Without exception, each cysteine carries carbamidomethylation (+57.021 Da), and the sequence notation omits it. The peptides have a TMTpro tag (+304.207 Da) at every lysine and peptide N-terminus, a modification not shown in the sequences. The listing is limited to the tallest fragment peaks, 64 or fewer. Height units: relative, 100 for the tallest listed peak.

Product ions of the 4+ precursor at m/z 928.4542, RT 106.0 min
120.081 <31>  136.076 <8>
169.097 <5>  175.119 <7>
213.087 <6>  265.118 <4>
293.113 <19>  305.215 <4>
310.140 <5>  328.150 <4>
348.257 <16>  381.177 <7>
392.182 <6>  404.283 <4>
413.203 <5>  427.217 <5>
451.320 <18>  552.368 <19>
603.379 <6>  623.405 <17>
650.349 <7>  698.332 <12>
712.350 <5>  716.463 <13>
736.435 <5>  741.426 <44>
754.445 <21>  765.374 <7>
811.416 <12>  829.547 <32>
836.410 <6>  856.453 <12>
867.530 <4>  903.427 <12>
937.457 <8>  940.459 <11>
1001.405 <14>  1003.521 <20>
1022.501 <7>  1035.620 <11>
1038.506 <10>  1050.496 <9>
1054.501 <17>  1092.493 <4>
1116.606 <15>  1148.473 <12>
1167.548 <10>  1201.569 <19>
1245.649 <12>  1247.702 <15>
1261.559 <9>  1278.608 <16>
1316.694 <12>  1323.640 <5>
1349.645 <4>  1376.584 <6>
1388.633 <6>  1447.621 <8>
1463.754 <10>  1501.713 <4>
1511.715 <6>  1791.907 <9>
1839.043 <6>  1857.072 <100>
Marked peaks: 120.081 imm(F); 305.215 tag ion; 310.140 internal PDP; 328.150 internal PTE; 381.177 internal PDPA; 427.217 internal PTEV; 451.320 y1; 552.368 y2; 623.405 y3; 736.435 y4-H2O; 754.445 y4; 867.530 y5; 903.427 b5-H3PO4; 1001.405 b5; 1035.620 y7; 1050.496 b6-H3PO4; 1148.473 b6; 1247.702 y9; 1261.559 b7; 1278.608 b8-H3PO4; 1349.645 b9-H3PO4; 1376.584 b8; 1447.621 b9
Possible identities:
  WNS(ph)NDFIDAFASPTEVEGVPDPAIMATK (prob. 0.85)
PTMs: phosphorylation on S3
Molecular formula: C151[13C]14H251N34[15N]4O54PS
Theoretical neutral mass: 3709.7872 Da
Error: +0.1 ppm
Matched intensity: 33%
Source protein: Membrane-associated phosphatidylinositol transfer protein 1 (Pitpnm1, Q5U2N3)
Precursor neutral mass: 3709.788 Da
Stretches of unproven order: W1-D5, F10-V19, P20-D21, P22-A23

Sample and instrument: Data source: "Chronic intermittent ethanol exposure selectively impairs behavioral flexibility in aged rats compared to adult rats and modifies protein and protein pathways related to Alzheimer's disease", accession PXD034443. Source species: Rattus norvegicus. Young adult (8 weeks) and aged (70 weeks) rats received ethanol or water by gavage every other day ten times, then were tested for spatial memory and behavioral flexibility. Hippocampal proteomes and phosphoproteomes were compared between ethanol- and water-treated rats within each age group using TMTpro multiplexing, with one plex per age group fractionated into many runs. The sample: material: hippocampus; time: aged (70 weeks old at start); tmt mix: ethanol gavage and water gavage rats; fraction: 19. The digest was prepared with trypsin. What were the spectra measured on? Q Exactive HF.